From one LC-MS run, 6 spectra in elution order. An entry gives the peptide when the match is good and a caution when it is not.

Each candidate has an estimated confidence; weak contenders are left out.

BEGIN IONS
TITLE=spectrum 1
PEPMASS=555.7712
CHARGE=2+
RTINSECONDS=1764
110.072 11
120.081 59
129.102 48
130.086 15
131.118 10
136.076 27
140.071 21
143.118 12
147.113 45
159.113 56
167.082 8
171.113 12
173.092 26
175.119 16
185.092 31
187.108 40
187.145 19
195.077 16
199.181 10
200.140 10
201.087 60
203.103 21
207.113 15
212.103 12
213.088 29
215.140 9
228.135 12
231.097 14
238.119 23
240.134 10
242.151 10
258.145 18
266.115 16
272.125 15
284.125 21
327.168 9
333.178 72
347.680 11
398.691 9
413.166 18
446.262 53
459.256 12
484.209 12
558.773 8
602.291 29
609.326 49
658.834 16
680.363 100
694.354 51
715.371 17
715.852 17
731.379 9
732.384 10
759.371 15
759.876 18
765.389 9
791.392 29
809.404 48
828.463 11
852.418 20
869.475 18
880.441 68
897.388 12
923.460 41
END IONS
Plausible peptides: unknown
Precursor neutral mass: 1109.528 Da

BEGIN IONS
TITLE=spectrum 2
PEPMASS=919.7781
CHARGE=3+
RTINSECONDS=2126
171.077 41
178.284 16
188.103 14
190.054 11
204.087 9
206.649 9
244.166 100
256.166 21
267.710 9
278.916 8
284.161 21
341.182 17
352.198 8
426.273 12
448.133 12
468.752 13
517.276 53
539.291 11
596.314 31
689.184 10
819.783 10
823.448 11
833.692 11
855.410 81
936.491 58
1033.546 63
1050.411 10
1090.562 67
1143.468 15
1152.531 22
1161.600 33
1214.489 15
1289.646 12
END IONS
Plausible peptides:
- GLP(ox)GIP(ox)GKDGENGEDGAAGPP(ox)GAVGPP(ox)GPR, probability 35%
Precursor neutral mass: 2756.312 Da
Fragment ions: internal P(ox)G (171.077), a(3) (256.166), b(3) (284.161), b(4) (341.182), y(10)²⁺ (468.752), y(11)²⁺ (517.276), y(5) (539.291), y(6) (596.314), y(9) (823.448), y(10) (936.491), y(11) (1033.546), y(12) (1090.562), y(25)²⁺ (1152.531), y(13) (1161.600), y(15) (1289.646)

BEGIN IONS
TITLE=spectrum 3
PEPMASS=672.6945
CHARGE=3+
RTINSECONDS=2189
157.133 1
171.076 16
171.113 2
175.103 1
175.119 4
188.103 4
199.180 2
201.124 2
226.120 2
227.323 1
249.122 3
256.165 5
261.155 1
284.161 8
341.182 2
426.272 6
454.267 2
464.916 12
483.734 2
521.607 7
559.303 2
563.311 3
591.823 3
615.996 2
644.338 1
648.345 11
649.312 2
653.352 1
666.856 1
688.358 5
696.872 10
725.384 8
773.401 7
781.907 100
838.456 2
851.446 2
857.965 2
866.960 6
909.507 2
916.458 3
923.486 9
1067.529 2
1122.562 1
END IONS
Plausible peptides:
- GLP(ox)GLP(ox)GPP(ox)GPP(ox)GLRGQTGAR, probability 70%
Precursor neutral mass: 2015.062 Da
Fragment ions: internal P(ox)G (171.076), b(2) (171.113), y(1) (175.119), a(3) (256.165), b(3) (284.161), b(4) (341.182), a(5) (426.272), b(5) (454.267), y(11)²⁺ (563.311), y(12)²⁺ (591.823), y(19)³⁺ (615.996), y(13)²⁺ (648.345), y(14)-NH3²⁺ (688.358), y(14)²⁺ (696.872), y(15)²⁺ (725.384), y(16)-NH3²⁺ (773.401), y(16)²⁺ (781.907), y(17)²⁺ (838.456), y(18)²⁺ (866.960), y(19)²⁺ (923.486)

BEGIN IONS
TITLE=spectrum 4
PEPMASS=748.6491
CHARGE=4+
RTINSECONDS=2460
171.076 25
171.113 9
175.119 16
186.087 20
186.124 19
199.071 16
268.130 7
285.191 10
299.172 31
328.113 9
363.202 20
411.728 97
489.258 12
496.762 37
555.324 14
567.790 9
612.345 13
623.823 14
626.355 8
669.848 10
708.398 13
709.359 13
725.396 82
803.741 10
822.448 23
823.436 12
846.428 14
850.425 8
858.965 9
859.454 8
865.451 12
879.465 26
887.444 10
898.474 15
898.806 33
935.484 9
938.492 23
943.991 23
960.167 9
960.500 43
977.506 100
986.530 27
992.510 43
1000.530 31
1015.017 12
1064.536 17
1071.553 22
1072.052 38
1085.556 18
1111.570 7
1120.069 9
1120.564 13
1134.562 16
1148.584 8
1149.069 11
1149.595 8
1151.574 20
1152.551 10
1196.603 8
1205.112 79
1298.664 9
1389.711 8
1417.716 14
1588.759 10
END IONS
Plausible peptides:
- IGQVGKP(ox)GPP(ox)GPSGERGLP(ox)GLP(ox)GPP(ox)GPP(ox)GLR, probability 70%
Precursor neutral mass: 2990.567 Da
Fragment ions: internal P(ox)G (171.076), b(2) (171.113), y(1) (175.119), internal GQ (186.087), internal GK (186.124), internal P(ox)GP (268.130), internal VGK (285.191), b(3) (299.172), y(7)²⁺ (363.202), y(8)²⁺ (411.728), y(10)²⁺ (496.762), y(5) (555.324), y(6) (612.345), y(7) (725.396), y(25)³⁺ (803.741), y(8) (822.448), y(26)³⁺ (846.428), b(18)²⁺ (858.965), y(27)³⁺ (865.451), y(9) (879.465), y(28)³⁺ (898.474), y(28)³⁺ M+1 (898.806), b(20)-NH3²⁺ (935.484), b(20)²⁺ (943.991), y(30)³⁺ (960.167), y(20)-H2O²⁺ (977.506), y(20)²⁺ (986.530), y(10) (992.510), b(21)²⁺ (1000.530), y(21)²⁺ (1015.017), y(22)²⁺ (1071.553), y(22)²⁺ M+1 (1072.052), b(23)²⁺ (1085.556), y(23)-NH3²⁺ (1111.570), y(23)²⁺ (1120.069), y(23)²⁺ M+1 (1120.564), y(24)²⁺ (1148.584), y(25)-NH3²⁺ (1196.603), y(25)²⁺ (1205.112)

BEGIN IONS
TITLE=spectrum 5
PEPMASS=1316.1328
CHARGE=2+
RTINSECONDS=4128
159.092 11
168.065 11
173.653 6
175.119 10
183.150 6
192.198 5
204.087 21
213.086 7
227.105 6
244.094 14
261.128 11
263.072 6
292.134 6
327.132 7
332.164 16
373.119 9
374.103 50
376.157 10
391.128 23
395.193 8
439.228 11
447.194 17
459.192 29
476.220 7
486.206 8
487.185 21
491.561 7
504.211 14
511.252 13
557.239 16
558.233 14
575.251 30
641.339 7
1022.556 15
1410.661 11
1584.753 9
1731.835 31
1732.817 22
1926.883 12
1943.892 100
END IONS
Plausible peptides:
- QDM(ox)IAIPDFSSGAMENWGLITYR, probability 90%
Mods: oxidation on M3
Elemental formula: C116H175N29O37S2
Precursor error: +13.9 ppm
Matched intensity: 76%
Cleavages seen: 11 of 22
Precursor neutral mass: 2630.251 Da
Fragment ions: Imm-W (159.092), y(1) (175.119), internal PD (213.086), b(2) (244.094), internal M(ox)I (261.128), b(3)-CH4SO (327.132), internal M(ox)IA (332.164), b(3)-H2O (373.119), b(3)-NH3 (374.103), b(3) (391.128), y(3) (439.228), internal DM(ox)IA (447.194), a(4) (476.220), b(4)-H2O (486.206), b(4)-NH3 (487.185), b(4) (504.211), b(5)-CH4SO (511.252), b(5)-H2O (557.239), b(5)-NH3 (558.233), b(5) (575.251), y(8) (1022.556), y(12) (1410.661), y(14) (1584.753), y(15) (1731.835), y(17)-NH3 (1926.883), y(17) (1943.892)

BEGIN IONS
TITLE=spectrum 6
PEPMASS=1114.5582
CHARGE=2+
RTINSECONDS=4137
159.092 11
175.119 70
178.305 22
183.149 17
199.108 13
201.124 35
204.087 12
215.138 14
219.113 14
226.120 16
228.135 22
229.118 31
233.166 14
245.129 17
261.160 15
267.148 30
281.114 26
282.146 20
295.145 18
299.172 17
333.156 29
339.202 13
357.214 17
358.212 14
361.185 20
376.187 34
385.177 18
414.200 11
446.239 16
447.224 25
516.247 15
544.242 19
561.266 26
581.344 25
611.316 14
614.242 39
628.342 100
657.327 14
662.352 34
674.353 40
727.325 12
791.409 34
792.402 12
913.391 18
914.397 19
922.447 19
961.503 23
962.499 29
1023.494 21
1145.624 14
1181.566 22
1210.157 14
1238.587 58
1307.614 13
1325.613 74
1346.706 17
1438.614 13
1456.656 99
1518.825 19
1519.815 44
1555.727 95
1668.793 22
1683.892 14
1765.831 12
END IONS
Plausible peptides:
- DLFANIVLSGGTTM(ox)YPGIADR with an M+1 precursor, probability 90%
Mods: oxidation on M14
Elemental formula: C98H155N25O32S
Matched intensity: 33%
Cleavages seen: 9 of 20
Precursor neutral mass: 2227.102 Da (M+1 peak)
Fragment ions: y(1) (175.119), a(2) (201.124), b(2) (229.118), internal ANI (299.172), internal FAN (333.156), internal PGIA (339.202), internal VLSG (357.214), y(3) (361.185), b(3) (376.187), internal LFAN (446.239), b(4) (447.224), b(5)-NH3 (544.242), b(5) (561.266), y(6)-NH3 (611.316), y(6) (628.342), b(6)-NH3 (657.327), b(6) (674.353), y(7) (791.409)

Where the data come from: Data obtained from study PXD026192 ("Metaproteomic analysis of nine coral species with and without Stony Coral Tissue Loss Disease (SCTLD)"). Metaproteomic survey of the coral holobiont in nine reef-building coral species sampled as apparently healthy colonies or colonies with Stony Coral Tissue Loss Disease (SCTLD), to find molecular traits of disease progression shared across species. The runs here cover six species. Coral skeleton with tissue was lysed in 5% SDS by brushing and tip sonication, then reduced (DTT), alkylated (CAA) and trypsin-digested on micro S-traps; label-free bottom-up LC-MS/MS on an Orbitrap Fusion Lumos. Sample conditions: organism: Pseudodiploria strigosa; material: coral nubbin (tissue with skeleton). The digesting enzyme was trypsin. These spectra were measured on Orbitrap Fusion Lumos.